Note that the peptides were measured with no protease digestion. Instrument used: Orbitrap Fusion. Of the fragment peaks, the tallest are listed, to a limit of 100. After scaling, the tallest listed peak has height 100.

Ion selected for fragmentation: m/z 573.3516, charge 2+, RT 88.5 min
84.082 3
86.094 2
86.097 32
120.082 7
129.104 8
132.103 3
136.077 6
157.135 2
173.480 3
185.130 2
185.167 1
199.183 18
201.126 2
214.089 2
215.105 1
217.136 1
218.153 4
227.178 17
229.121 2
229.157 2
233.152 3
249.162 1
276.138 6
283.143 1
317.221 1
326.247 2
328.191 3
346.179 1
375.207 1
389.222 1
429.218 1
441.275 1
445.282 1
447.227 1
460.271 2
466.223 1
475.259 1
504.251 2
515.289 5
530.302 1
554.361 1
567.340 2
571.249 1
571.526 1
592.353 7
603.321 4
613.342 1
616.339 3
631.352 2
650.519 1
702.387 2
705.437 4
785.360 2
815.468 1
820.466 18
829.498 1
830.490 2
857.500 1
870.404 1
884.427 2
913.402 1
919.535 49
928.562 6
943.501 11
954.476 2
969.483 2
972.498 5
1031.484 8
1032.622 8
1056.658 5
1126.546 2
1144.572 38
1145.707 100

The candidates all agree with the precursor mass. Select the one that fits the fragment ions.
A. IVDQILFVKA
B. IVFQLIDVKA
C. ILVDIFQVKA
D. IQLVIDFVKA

C = ILVDIFQVKA. Matched b and y ions by option: 7 for A, 6 for B, 16 for C and 6 for D.

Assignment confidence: very strong, 99%
Fragment ions:
mz,ion
218.153,y2
317.221,y3
445.282,y4
592.353,y5
705.437,y6
820.466,y7
919.535,y8
460.271,y8^2
1032.622,y9
227.178,b2
326.247,b3
441.275,b4
554.361,b5
829.498,b7
928.562,b8
1056.658,b9
201.126,y2-17
199.183,a2
1145.707,parent
215.105,int(VD)
229.121,int(DI)
276.138,int(FQ)
328.191,int(LVD)
375.207,int(FQV)
389.222,int(IFQ)
475.259,int(VDIF)
504.251,int(DIFQ)
84.082,imm K-17
86.097,imm L/I
120.082,imm F